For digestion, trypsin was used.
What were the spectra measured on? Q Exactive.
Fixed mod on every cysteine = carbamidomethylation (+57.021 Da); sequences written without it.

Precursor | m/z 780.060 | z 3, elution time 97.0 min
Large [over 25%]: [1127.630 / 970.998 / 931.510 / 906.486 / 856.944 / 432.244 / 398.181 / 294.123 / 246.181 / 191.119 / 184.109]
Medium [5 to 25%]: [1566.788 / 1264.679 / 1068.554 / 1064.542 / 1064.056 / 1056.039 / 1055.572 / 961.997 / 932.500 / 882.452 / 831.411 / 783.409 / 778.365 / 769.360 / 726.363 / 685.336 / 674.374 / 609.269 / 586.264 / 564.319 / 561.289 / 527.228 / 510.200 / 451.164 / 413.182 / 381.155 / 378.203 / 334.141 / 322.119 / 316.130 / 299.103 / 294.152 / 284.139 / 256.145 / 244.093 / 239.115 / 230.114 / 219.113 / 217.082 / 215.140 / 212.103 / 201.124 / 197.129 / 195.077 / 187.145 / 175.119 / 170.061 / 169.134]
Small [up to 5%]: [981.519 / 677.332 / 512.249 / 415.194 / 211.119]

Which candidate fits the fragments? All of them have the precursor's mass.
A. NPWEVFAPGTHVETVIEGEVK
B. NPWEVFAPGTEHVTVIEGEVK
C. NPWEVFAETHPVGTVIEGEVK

Final answer: C, NPWEVFAETHPVGTVIEGEVK. Counting the matched b and y ions gives 12 for A, 12 for B and 16 for C.

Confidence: near certain, 99%
Identified fragments: internal PV-CO = 169.134; a2 = 184.109; internal FA-CO = 191.119; b2-NH3 = 195.077; internal PV = 197.129; internal TV = 201.124; internal TH-CO = 211.119; b2 = 212.103; internal FA = 219.113; internal TH = 239.115; y2 = 246.181; internal PW-CO = 256.145; internal PW = 284.139; internal WE = 316.130; b3-NH3 = 381.155; b3 = 398.181; internal PWE = 413.182; internal WEV = 415.194; y4 = 432.244; b4-NH3 = 510.200; internal PWEV = 512.249; b4 = 527.228; y5 = 561.289; y11 2+ = 564.319; b5-NH3 = 609.269; y6 = 674.374; y15 2+ = 783.409; y16 2+ = 856.944; y17 2+ = 906.486; y9 = 931.510; y18-H2O 2+ = 961.997; y18 2+ = 970.998; y19 2+ = 1064.056; y11 = 1127.630; y12 = 1264.679